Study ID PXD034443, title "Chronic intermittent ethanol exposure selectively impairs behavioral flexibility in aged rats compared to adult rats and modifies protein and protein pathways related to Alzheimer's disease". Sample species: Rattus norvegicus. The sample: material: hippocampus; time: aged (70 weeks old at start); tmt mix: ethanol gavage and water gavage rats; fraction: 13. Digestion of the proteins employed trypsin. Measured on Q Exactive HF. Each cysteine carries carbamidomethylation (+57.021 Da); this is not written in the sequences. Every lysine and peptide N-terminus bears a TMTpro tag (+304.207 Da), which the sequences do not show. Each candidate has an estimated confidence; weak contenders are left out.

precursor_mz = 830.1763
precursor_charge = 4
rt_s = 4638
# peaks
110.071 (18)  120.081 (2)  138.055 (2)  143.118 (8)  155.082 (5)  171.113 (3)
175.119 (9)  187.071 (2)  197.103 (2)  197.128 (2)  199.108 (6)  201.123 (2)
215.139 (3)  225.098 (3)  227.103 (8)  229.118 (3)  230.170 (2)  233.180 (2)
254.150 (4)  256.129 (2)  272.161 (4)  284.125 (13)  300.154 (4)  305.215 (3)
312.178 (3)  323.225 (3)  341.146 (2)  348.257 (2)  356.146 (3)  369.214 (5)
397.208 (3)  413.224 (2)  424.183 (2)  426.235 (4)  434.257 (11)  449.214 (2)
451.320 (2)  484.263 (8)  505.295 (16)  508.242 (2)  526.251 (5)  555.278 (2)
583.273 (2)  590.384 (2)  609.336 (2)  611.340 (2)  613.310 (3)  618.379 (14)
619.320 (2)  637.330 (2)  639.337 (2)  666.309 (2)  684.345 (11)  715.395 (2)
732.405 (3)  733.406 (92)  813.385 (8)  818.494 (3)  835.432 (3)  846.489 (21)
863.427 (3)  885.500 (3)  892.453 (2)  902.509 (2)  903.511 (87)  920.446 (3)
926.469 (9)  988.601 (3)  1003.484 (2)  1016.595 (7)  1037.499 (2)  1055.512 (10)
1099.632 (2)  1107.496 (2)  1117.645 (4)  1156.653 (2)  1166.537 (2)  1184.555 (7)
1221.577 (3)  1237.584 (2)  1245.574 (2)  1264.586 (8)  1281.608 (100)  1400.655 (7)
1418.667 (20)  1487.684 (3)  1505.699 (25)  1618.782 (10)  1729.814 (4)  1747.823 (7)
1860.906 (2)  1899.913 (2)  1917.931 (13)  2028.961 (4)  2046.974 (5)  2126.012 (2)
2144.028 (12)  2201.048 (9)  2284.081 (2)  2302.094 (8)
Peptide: EALDLGITGPEGIEISHPEELEAEATHR
Confidence: almost certain
PTMs: only the fixed ones
Precursor error: +0.4 ppm
Backbone bonds with an ion: 27 of 27
Source protein: Dihydropyrimidinase-related protein 5 (Dpysl5, Q9JHU0)
Order taken from the database: none
Fragment assignments: 175.12 is y1; 312.18 is y2; 413.22 is y3; 484.26 is y4; 613.31 is y5; 684.35 is y6; 813.39 is y7; 926.47 is y8; 1055.51 is y9; 1184.56 is y10; 1281.61 is y11; 1418.67 is y12; 1505.70 is y13; 1618.78 is y14; 1747.82 is y15; 1860.91 is y16; 1917.93 is y17; 2046.97 is y18; 2144.03 is y19; 2201.05 is y20; 2302.09 is y21; 434.26 is b1; 505.30 is b2; 618.38 is b3; 733.41 is b4; 846.49 is b5; 903.51 is b6; 1016.60 is b7; 1117.65 is b8; 1037.50 is y9-18; 1166.54 is y10-18; 1264.59 is y11-17; 1400.66 is y12-18; 1487.68 is y13-18; 1729.81 is y15-18; 1899.91 is y17-18; 2028.96 is y18-18; 2126.01 is y19-18; 2284.08 is y21-18; 715.40 is b4-18; 885.50 is b6-18; 1099.63 is b8-18; 1156.65 is b9-18; 590.38 is a3; 818.49 is a5; 988.60 is a7; 143.12 is int LG-28; 155.08 is int GP; 171.11 is int LG; 187.07 is int EG; 197.10 is int SH-28; 197.13 is int IT-18; 199.11 is int PE-28; 201.12 is int IS; 215.14 is int IT; 225.10 is int SH; 227.10 is int PE; 229.12 is int LD; 254.15 is int GIT-18; 256.13 is int TGP; 272.16 is int GIT; 284.13 is int GPE; 300.15 is int ALD; 341.15 is int GPEG; 356.15 is int PEE; 369.21 is int ITGP; 397.21 is int PEGI; 526.25 is int PEGIE; 639.34 is int PEGIEI; 110.07 is imm(H); 305.22 is cleaved tag